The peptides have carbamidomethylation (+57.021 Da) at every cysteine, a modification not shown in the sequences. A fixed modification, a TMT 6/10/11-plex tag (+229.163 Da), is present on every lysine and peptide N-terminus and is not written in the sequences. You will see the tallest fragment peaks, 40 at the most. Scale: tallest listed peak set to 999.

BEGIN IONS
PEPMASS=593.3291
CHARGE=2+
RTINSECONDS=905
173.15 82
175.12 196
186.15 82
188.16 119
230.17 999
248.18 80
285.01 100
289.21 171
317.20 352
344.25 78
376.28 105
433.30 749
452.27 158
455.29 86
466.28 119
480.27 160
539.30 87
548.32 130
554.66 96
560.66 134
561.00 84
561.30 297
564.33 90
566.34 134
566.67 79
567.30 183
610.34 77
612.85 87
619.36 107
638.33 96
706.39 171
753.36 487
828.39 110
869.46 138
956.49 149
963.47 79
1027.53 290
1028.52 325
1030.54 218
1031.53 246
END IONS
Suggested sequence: SYSADGK
Assignment confidence: 0.99
Modified residues: only the fixed ones | Chemical formula: C46[13C]8H86N10[15N]2O17 | Theoretical neutral mass: 1184.6443 Da | Precursor error: -0.5 ppm | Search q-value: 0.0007 | Protein: TGF-beta activated kinase 1/MAP3K7 binding protein 1 (Tab1, A0A0U1RRU5) | Residues: 87-93 | Precursor neutral mass: 1184.644 Da | Residues whose order the peaks leave open: none
Fragment annotation:
| m/z | ion |
|---|---|
| 230.17 | whole tag |
| 289.21 | a1 |
| 317.20 | b1 |
| 376.28 | y1 |
| 433.30 | y2 |
| 452.27 | a2 |
| 480.27 | b2 |
| 539.30 | a3 |
| 548.32 | y3 |
| 567.30 | b3 |
| 610.34 | a4 |
| 619.36 | y4 |
| 638.33 | b4 |
| 706.39 | y5 |
| 753.36 | b5 |
| 869.46 | y6 |

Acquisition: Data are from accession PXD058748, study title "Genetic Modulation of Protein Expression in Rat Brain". Sample source (organism): Rattus norvegicus. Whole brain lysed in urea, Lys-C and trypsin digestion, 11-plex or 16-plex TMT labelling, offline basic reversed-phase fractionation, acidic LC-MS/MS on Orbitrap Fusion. Conditions of this sample: material: whole brain. The protease here was trypsin. Instrument: Orbitrap Fusion; fragmentation: HCD.